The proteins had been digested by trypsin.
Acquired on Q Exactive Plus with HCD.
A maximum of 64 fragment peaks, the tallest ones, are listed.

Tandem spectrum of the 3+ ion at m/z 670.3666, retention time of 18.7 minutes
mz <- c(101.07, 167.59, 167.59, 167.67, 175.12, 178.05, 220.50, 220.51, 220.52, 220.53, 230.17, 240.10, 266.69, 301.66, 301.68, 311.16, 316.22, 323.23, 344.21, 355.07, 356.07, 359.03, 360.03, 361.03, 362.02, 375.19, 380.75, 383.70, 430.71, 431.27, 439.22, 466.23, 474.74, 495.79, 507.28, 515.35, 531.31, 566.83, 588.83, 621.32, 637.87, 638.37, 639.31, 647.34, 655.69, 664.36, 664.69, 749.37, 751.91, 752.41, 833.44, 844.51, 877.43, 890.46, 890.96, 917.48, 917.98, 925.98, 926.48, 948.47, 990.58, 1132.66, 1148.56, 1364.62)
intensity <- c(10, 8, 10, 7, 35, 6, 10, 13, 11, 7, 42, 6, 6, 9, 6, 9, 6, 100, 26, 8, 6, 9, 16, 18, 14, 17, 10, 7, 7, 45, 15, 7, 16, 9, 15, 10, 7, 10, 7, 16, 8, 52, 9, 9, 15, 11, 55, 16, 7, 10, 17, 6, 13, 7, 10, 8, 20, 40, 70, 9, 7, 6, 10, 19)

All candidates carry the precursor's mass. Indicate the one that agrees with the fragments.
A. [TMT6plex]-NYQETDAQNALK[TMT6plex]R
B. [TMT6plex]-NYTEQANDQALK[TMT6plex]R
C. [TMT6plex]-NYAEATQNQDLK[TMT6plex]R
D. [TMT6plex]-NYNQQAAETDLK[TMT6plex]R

Option D: [TMT6plex]-NYNQQAAETDLK[TMT6plex]R.

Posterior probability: 99%
Peak assignments: 101.07 imm(Q); 175.12 y1; 230.17 tag ion; 266.69 y2(2+); 316.22 a1; 323.23 y3(2+); 344.21 b1; 380.75 y4(2+); 431.27 y5(2+); 495.79 y6(2+); 507.28 b2; 515.35 y2-NH3; 531.31 y7(2+); 566.83 y8(2+); 621.32 b3; 664.36 precursor-H2O(3+); 664.69 precursor-NH3(3+); 749.37 b4; 751.91 y11(2+); 752.41 y11(2+)+i; 833.44 y12(2+); 844.51 y5-NH3; 877.43 b5; 917.98 b12(2+); 948.47 b6; 990.58 y6; 1132.66 y8; 1148.56 b8; 1364.62 b10